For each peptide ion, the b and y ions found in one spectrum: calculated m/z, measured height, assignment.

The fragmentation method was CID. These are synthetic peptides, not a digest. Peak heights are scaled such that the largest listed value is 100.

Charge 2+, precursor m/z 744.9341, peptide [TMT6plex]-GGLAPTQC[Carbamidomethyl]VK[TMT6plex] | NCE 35
mass=287.192;height=5 b1
mass=344.213;height=16 b2
mass=376.276;height=25 y1
mass=457.297;height=55 b3
mass=475.344;height=10 y2
mass=481.271;height=2 y6²⁺
mass=516.789;height=1 y7²⁺
mass=528.334;height=66 b4
mass=625.387;height=3 b5
mass=635.375;height=16 y3
mass=726.435;height=13 b6
mass=763.433;height=7 y4
mass=854.493;height=9 b7
mass=864.481;height=5 y5
mass=961.534;height=100 y6
mass=1014.524;height=9 b8
mass=1032.571;height=28 y7
mass=1113.592;height=13 b9
mass=1145.655;height=3 y8
mass=1202.677;height=4 y9

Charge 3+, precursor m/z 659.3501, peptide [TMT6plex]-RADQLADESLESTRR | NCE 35
mass=229.158;height=1 b2²⁺
mass=260.154;height=8 y4²⁺
mass=286.671;height=17 b3²⁺
mass=331.220;height=1 y2
mass=350.701;height=3 b4²⁺
mass=381.217;height=2 y6²⁺
mass=386.271;height=4 b1
mass=407.243;height=4 b5²⁺
mass=424.733;height=36 y7²⁺
mass=432.268;height=3 y3
mass=442.761;height=6 b6²⁺
mass=457.308;height=3 b2
mass=489.254;height=100 y8²⁺
mass=500.275;height=30 b7²⁺
mass=519.300;height=8 y4
mass=546.768;height=5 y9²⁺
mass=564.796;height=18 b8²⁺
mass=572.335;height=34 b3
mass=582.286;height=4 y10²⁺
mass=608.312;height=18 b9²⁺
mass=638.828;height=33 y11²⁺
mass=648.342;height=39 y5
mass=664.854;height=2 b10²⁺
mass=700.394;height=4 b4
mass=702.857;height=33 y12²⁺
mass=729.375;height=19 b11²⁺
mass=760.371;height=4 y13²⁺
mass=761.426;height=3 y6
mass=772.891;height=2 b12²⁺
mass=795.890;height=14 y14²⁺
mass=813.478;height=3 b5
mass=823.415;height=2 b13²⁺
mass=848.458;height=4 y7
mass=884.515;height=5 b6
mass=901.466;height=77 b14²⁺
mass=977.501;height=4 y8
mass=999.542;height=40 b7
mass=1128.585;height=7 b8
mass=1163.565;height=5 y10
mass=1328.701;height=1 b10
mass=1457.743;height=2 b11

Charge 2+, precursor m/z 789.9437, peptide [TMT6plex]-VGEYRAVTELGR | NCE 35
mass=232.140;height=1 y2
mass=329.239;height=19 b1
mass=345.224;height=77 y3
mass=386.260;height=12 b2
mass=451.264;height=2 y8²⁺
mass=453.256;height=2 b6²⁺
mass=474.267;height=5 y4
mass=502.790;height=5 b7²⁺
mass=515.303;height=84 b3
mass=532.796;height=47 y9²⁺
mass=553.314;height=5 b8²⁺
mass=575.315;height=11 y5
mass=597.317;height=4 y10²⁺
mass=617.835;height=26 b9²⁺
mass=625.828;height=8 y11²⁺
mass=674.383;height=43 y6
mass=678.366;height=11 b4
mass=702.888;height=72 b11²⁺
mass=745.420;height=48 y7
mass=834.467;height=21 b5
mass=901.521;height=2 y8
mass=905.504;height=5 b6
mass=1004.573;height=19 b7
mass=1064.585;height=49 y9
mass=1105.620;height=8 b8
mass=1193.627;height=4 y10
mass=1234.663;height=100 b9
mass=1250.649;height=8 y11
mass=1347.747;height=8 b10
mass=1404.768;height=35 b11

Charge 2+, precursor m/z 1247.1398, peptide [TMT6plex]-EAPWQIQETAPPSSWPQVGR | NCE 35
mass=359.213;height=3 b1
mass=430.250;height=10 b2
mass=527.303;height=2 b3
mass=556.320;height=13 y5
mass=713.382;height=5 b4
mass=742.399;height=6 y6
mass=829.432;height=4 y7
mass=841.441;height=19 b5
mass=916.464;height=2 y8
mass=954.525;height=19 b6
mass=1013.516;height=7 y9
mass=1082.583;height=8 b7
mass=1110.569;height=100 y10
mass=1181.606;height=16 y11
mass=1211.626;height=15 b8
mass=1282.654;height=16 y12
mass=1312.673;height=13 b9
mass=1383.711;height=40 b10
mass=1411.696;height=8 y13
mass=1480.763;height=2 b11
mass=1539.755;height=11 y14
mass=1652.839;height=10 y15
mass=1664.848;height=1 b13
mass=1751.880;height=2 b14
mass=1780.898;height=3 y16
mass=1937.959;height=3 b15

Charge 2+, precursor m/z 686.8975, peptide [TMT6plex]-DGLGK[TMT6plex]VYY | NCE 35
mass=345.145;height=28 y2
mass=401.239;height=1 y4²⁺
mass=402.219;height=7 b2
mass=465.295;height=45 b5²⁺
mass=486.292;height=2 y6²⁺
mass=514.829;height=64 b6²⁺
mass=515.303;height=25 b3
mass=572.324;height=7 b4
mass=596.361;height=100 b7²⁺
mass=801.471;height=4 y4
mass=858.492;height=18 y5
mass=929.582;height=2 b5
mass=971.576;height=5 y6
mass=1028.598;height=43 y7

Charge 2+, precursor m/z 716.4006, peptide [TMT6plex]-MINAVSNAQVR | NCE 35
mass=274.187;height=3 y2
mass=361.211;height=66 b1
mass=402.246;height=4 y3
mass=473.283;height=30 y4
mass=474.295;height=44 b2
mass=587.326;height=11 y5
mass=588.338;height=51 b3
mass=659.375;height=65 b4
mass=674.358;height=41 y6
mass=758.443;height=74 b5
mass=773.426;height=37 y7
mass=844.464;height=39 y8
mass=845.475;height=39 b6
mass=958.506;height=100 y9
mass=959.518;height=68 b7
mass=1030.555;height=21 b8
mass=1071.591;height=81 y10
mass=1158.614;height=24 b9
mass=1257.682;height=21 b10

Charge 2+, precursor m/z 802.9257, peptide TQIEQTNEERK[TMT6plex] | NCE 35
mass=230.114;height=26 b2
mass=343.198;height=39 b3
mass=376.276;height=63 y1
mass=452.756;height=2 y5²⁺
mass=472.240;height=100 b4
mass=503.280;height=5 y6²⁺
mass=532.377;height=10 y2
mass=567.309;height=13 y7²⁺
mass=600.299;height=10 b5
mass=615.291;height=14 b10²⁺
mass=631.831;height=16 y8²⁺
mass=661.419;height=3 y3
mass=688.373;height=87 y9²⁺
mass=701.346;height=25 b6
mass=752.402;height=22 y10²⁺
mass=790.462;height=7 y4
mass=904.505;height=3 y5
mass=944.432;height=9 b8
mass=1005.553;height=1 y6
mass=1073.475;height=40 b9
mass=1133.611;height=42 y7
mass=1229.576;height=23 b10
mass=1262.654;height=13 y8
mass=1375.738;height=19 y9